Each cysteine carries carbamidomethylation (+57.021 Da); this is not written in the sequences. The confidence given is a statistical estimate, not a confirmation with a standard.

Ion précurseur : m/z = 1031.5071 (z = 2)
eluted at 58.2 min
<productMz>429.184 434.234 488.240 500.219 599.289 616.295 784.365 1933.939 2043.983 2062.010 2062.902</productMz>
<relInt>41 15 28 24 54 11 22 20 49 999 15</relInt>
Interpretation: AGHYAVGQFNINNLEWTK - strong, 90%
Modifications: none; Molecular formula: C94H136N26O27; Calculated monoisotopic mass: 2061.0068 Da; Explained intensity: 14%; Bonds covered: 6 of 17; Measured neutral mass: 2061.000 Da; Residues whose order the peaks leave open: A1-G2, H3-Y4, G7-Q8, F9-E15, W16-K18
Peak identities:
mz,ion
599.289,b6
429.184,b4
500.219,b5
784.365,b8
1933.939,y16
434.234,y3

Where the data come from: The protease here was trypsin.